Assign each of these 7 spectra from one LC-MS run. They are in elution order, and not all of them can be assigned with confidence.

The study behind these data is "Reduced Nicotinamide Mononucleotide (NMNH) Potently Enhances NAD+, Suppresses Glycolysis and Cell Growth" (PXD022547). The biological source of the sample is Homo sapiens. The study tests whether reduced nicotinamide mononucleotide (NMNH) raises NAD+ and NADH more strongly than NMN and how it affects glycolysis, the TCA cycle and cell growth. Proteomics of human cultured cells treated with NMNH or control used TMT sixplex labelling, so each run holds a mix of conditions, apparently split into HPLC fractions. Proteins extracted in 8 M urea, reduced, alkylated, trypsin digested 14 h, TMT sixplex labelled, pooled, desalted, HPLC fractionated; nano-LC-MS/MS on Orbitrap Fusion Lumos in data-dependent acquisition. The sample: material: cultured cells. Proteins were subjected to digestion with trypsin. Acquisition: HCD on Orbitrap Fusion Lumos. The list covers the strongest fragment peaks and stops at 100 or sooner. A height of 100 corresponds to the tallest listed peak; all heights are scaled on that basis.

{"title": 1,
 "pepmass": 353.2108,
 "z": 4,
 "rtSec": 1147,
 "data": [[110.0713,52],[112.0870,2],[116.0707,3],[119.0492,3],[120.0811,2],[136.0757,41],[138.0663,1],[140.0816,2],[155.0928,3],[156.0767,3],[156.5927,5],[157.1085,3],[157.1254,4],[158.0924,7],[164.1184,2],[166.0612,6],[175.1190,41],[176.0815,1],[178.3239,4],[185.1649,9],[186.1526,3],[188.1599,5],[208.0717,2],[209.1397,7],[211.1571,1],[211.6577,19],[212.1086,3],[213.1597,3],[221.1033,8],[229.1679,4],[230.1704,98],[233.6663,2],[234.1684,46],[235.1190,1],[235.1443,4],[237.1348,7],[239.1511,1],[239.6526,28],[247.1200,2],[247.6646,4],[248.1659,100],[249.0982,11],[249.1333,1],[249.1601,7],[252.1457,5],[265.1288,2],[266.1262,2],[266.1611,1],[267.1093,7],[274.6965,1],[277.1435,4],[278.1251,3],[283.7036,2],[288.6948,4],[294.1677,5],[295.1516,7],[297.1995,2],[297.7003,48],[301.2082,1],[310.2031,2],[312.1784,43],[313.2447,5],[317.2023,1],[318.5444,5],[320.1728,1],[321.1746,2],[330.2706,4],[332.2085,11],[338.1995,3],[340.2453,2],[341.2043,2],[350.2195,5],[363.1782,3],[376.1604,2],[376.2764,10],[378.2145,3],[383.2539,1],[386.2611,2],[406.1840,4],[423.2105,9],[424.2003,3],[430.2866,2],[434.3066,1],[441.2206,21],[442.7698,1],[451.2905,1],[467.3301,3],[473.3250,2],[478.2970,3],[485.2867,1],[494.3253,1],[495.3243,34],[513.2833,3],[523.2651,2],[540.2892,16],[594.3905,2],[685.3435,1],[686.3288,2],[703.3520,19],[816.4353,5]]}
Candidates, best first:
1. [+229.1629]-KHVLYVEHR (95%)
PTMs: a TMT 6/10/11-plex tag on the N-terminus
Ions assigned: 175.1190 = y1; 312.1784 = y2; 156.5927 = y2 2+; 441.2206 = y3; 540.2892 = y4; 703.3520 = y5; 235.1190 = y5 3+; 816.4353 = y6; 495.3243 = b2; 248.1659 = b2 2+; 594.3905 = b3; 297.7003 = b3 2+; 157.1085 = y1-H2O; 158.0924 = y1-NH3; 294.1677 = y2-H2O; 295.1516 = y2-NH3; 423.2105 = y3-H2O; 212.1086 = y3-H2O 2+; 523.2651 = y4-NH3; 685.3435 = y5-H2O; 686.3288 = y5-NH3; 478.2970 = b2-NH3; 239.6526 = b2-NH3 2+; 288.6948 = b3-H2O 2+; 330.2706 = a1; 467.3301 = a2; 185.1649 = internal VL-CO; 209.1397 = internal HV-CO; 213.1597 = internal VL; 237.1348 = internal HV; 249.0982 = internal EH-H2O; 267.1093 = internal EH; 350.2195 = internal HVL; 513.2833 = internal HVLY; 110.0713 = immonium H; 112.0870 = immonium R-NH3; 136.0757 = immonium Y; 230.1704 = whole tag

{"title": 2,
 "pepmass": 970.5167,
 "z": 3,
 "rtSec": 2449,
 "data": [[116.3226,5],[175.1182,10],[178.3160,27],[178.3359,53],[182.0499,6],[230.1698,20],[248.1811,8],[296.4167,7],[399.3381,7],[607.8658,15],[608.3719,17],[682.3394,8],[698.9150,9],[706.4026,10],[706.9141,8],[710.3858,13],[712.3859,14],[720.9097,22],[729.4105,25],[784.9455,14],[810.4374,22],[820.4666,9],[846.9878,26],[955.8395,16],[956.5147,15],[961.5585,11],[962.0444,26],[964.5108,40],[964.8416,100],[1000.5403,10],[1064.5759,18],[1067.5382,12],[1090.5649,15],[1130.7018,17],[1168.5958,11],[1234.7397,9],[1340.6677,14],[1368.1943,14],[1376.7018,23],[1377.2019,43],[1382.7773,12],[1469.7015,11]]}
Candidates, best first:
1. [+229.1629]-VREDK[+229.1629]QPEQATTSAQVAC[+57.0215]LYR selected as M+1 (99%)
PTMs: a TMT 6/10/11-plex tag on the N-terminus, a TMT 6/10/11-plex tag on K5 and carbamidomethylation on C18
Ions assigned: 175.1182 = y1; 682.3394 = y5; 1067.5382 = y9; 1168.5958 = y10; 1340.6677 = y12; 1090.5649 = y17 2+; 729.4105 = b4; 607.8658 = b6 2+; 720.9097 = b8 2+; 784.9455 = b9 2+; 820.4666 = b10 2+; 1000.5403 = b14 2+; 1064.5759 = b15 2+; 712.3859 = b4-NH3; 956.5147 = b13-NH3 2+; 964.5108 = precursor-NH3 3+; 230.1698 = whole tag; 608.3719 = b6 2+ isotope; 964.8416 = precursor-NH3 3+ isotope

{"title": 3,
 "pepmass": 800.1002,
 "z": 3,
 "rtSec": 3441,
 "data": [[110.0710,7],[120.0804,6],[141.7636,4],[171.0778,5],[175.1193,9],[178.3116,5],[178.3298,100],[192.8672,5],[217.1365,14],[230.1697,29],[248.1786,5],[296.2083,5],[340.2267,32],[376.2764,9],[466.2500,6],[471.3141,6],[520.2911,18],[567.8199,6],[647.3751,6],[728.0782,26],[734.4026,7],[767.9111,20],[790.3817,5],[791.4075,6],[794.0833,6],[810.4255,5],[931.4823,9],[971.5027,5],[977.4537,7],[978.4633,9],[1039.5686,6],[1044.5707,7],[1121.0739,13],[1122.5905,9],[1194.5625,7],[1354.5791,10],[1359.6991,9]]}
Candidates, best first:
1. TDLEK[+229.1629]DIISDTSGDFRK[+229.1629] (75%)
2. other (25%)
Ions assigned: 376.2764 = y1; 340.2267 = y3 2+; 1039.5686 = y7; 520.2911 = y7 2+; 734.4026 = y11 2+; 728.0782 = y15 3+; 931.4823 = b6; 466.2500 = b6 2+; 1044.5707 = b7; 1359.6991 = b10; 794.0833 = precursor-H2O 3+; 120.0804 = immonium F; 230.1697 = whole tag

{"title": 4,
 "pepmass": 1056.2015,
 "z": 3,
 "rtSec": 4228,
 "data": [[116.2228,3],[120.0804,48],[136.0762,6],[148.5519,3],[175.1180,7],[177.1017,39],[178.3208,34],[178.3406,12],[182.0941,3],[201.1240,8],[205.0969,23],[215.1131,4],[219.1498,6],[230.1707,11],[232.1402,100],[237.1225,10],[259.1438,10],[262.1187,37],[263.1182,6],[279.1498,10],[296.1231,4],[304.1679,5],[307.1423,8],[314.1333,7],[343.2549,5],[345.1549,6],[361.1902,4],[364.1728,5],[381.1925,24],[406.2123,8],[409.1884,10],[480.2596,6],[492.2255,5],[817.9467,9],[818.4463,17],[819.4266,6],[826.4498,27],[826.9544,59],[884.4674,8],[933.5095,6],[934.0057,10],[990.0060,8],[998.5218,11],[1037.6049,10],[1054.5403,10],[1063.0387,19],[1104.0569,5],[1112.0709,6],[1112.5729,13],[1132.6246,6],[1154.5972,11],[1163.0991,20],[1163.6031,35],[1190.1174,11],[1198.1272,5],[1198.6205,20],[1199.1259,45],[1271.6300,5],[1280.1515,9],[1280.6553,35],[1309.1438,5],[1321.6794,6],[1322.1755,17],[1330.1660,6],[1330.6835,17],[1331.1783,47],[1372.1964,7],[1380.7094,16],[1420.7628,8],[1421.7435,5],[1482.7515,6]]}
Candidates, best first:
1. GFGFVTYATVEEVDAAMNARPHK[+229.1629]VDGR (90%)
PTMs: a TMT 6/10/11-plex tag on K23
Ions assigned: 175.1180 = y1; 232.1402 = y2; 1037.6049 = y7; 826.4498 = y13 2+; 933.5095 = y15 2+; 1112.0709 = y18 2+; 1198.1272 = y20 2+; 1330.1660 = y22 2+; 205.0969 = b2; 262.1187 = b3; 409.1884 = b4; 215.1131 = y2-NH3; 817.9467 = y13-NH3 2+; 1321.6794 = y22-NH3 2+; 177.1017 = a2; 381.1925 = a4; 304.1679 = internal GFV; 120.0804 = immonium F; 136.0762 = immonium Y; 230.1707 = whole tag; 934.0057 = y15 2+ isotope; 1112.5729 = y18 2+ isotope; 1322.1755 = y22-NH3 2+ isotope

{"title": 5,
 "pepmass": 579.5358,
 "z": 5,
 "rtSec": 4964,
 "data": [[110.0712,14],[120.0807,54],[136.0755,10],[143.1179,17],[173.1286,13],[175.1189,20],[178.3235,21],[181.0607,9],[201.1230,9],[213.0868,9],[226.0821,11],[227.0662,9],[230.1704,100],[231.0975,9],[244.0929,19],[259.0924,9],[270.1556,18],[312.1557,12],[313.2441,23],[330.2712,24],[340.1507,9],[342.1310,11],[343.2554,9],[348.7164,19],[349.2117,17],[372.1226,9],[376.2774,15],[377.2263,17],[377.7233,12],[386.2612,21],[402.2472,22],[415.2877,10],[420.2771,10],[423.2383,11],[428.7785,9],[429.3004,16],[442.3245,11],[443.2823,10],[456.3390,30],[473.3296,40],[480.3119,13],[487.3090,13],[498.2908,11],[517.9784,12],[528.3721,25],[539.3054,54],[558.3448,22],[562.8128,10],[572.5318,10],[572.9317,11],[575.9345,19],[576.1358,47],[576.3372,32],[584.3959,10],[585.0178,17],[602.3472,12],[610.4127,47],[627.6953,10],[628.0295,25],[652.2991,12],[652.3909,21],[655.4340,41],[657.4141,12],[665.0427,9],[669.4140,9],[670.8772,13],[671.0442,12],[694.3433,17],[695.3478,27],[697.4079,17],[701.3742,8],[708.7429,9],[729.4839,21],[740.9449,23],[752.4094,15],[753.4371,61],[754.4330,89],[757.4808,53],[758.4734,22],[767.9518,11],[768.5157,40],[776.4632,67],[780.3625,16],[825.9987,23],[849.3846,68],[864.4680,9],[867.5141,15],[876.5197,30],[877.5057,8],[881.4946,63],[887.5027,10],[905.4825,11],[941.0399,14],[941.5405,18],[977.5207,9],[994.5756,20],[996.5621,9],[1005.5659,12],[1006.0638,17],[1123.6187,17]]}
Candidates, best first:
1. QDLK[+229.1629]GLEETVAK[+229.1629]ELQTLHNLR (99%)
PTMs: a TMT 6/10/11-plex tag on K4 and a TMT 6/10/11-plex tag on K12
Ions assigned: 175.1189 = y1; 402.2472 = y3; 539.3054 = y4; 270.1556 = y4 2+; 652.3909 = y5; 753.4371 = y6; 377.2263 = y6 2+; 881.4946 = y7; 994.5756 = y8; 1123.6187 = y9; 740.9449 = y10 2+; 776.4632 = y11 2+; 517.9784 = y11 3+; 825.9987 = y12 2+; 876.5197 = y13 2+; 941.0399 = y14 2+; 627.6953 = y14 3+; 1005.5659 = y15 2+; 244.0929 = b2; 864.4680 = y7-NH3; 767.9518 = y11-NH3 2+; 226.0821 = b2-H2O; 227.0662 = b2-NH3; 340.1507 = b3-NH3; 697.4079 = b4-NH3; 348.7164 = b4-H2O 2+; 349.2117 = b4-NH3 2+; 754.4330 = b5-NH3; 377.7233 = b5-NH3 2+; 867.5141 = b6-NH3; 996.5621 = b7-NH3; 498.2908 = b7-H2O 2+; 562.8128 = b8-H2O 2+; 877.5057 = b12-NH3 2+; 941.5405 = b13-H2O 2+; 575.9345 = precursor-H2O 5+; 576.1358 = precursor-NH3 5+; 173.1286 = internal TV-CO; 201.1230 = internal TV; 213.0868 = internal ET-H2O; 231.0975 = internal ET; 259.0924 = internal EE; 415.2877 = internal K[+229.1629]G; 429.3004 = internal AK[+229.1629]; 487.3090 = internal K[+229.1629]E; 528.3721 = internal LK[+229.1629]G; 558.3448 = internal AK[+229.1629]E; 657.4141 = internal K[+229.1629]GLE; 110.0712 = immonium H; 230.1704 = whole tag; 576.3372 = precursor-NH3 5+ isotope; 1006.0638 = y15 2+ isotope

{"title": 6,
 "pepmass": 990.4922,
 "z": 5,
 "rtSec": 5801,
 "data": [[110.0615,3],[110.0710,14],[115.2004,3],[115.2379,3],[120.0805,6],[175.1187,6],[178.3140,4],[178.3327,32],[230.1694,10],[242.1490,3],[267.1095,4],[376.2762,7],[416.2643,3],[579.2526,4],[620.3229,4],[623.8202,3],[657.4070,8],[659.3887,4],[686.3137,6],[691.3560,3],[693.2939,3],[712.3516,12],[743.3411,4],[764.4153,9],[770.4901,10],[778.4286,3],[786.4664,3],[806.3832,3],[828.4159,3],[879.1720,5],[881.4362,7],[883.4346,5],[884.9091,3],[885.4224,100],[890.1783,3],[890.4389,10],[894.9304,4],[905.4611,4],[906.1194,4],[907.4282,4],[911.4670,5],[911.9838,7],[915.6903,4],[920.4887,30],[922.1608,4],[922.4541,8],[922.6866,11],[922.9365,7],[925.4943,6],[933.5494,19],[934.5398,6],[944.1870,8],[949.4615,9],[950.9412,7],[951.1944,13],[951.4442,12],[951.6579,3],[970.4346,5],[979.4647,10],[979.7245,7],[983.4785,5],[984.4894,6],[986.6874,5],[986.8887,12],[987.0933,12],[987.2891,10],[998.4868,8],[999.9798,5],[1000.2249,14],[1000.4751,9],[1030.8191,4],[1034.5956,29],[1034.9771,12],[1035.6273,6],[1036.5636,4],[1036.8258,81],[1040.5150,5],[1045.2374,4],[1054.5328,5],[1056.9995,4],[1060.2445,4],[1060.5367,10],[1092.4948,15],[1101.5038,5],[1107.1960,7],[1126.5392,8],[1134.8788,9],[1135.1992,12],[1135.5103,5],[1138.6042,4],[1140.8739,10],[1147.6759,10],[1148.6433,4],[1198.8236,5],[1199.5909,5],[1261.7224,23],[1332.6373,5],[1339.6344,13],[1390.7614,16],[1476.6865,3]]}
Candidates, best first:
1. [+229.1629]-GYFDEEMNRVLADPSDDTK[+229.1629]GFFDPNTHENLTYLQLLQR selected as M+1 (99%)
PTMs: a TMT 6/10/11-plex tag on the N-terminus and a TMT 6/10/11-plex tag on K19
Ions assigned: 175.1187 = y1; 416.2643 = y3; 657.4070 = y5; 770.4901 = y6; 933.5494 = y7; 1034.5956 = y8; 1147.6759 = y9; 1261.7224 = y10; 1390.7614 = y11; 764.4153 = y12 2+; 920.4887 = y15 2+; 922.1608 = y21 3+; 712.3516 = b4; 970.4346 = b6; 686.3137 = b9 2+; 885.4224 = b13 2+; 1034.9771 = b16 2+; 1092.4948 = b17 2+; 881.4362 = b19 3+; 949.4615 = b21 3+; 998.4868 = b22 3+; 1036.8258 = b23 3+; 1107.1960 = b25 3+; 1140.8739 = b26 3+; 911.9838 = y15-NH3 2+; 986.6874 = precursor-H2O 5+; 986.8887 = precursor-NH3 5+; 242.1490 = internal LQ; 267.1095 = internal HE; 579.2526 = internal PNTHE; 693.2939 = internal PNTHEN; 110.0710 = immonium H; 120.0805 = immonium F; 230.1694 = whole tag; 987.0933 = precursor-NH3 5+ isotope; 987.2891 = precursor-NH3 5+ 2nd isotope

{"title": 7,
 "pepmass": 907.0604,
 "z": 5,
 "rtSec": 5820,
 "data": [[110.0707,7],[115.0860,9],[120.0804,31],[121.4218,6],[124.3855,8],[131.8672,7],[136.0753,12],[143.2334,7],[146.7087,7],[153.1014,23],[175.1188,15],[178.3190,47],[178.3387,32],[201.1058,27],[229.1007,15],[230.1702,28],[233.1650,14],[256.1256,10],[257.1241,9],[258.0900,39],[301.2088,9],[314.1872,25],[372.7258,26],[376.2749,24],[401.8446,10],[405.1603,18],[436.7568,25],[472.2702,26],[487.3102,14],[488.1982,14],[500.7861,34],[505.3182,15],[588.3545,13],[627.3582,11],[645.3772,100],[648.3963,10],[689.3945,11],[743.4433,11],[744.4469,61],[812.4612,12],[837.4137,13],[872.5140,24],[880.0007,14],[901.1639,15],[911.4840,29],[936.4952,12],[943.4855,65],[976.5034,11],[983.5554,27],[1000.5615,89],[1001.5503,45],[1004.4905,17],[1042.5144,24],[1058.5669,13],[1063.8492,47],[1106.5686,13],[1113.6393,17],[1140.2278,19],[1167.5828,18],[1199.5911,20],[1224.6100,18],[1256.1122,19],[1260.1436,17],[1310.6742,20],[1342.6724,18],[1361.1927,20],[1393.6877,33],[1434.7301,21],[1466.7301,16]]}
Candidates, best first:
1. [+229.1629]-AVSTGVQAGIPMPC[+57.0215]FTTALSFYDGYRHEM[+15.9949]LPASLIQAQR selected as M+2 (90%)
PTMs: a TMT 6/10/11-plex tag on the N-terminus, carbamidomethylation on C14 and oxidation on M29
Ions assigned: 175.1188 = y1; 983.5554 = y9; 943.4855 = y16 2+; 1199.5911 = y20 2+; 1256.1122 = y21 2+; 301.2088 = b1; 487.3102 = b3; 588.3545 = b4; 645.3772 = b5; 744.4469 = b6; 872.5140 = b7; 1000.5615 = b9; 1113.6393 = b10; 911.4840 = y16-CH4SO 2+; 1167.5828 = y20-CH4SO 2+; 627.3582 = b5-H2O; 257.1241 = internal QAG; 405.1603 = internal PC[+57.0215]F; 110.0707 = immonium H; 120.0804 = immonium F; 136.0753 = immonium Y; 230.1702 = whole tag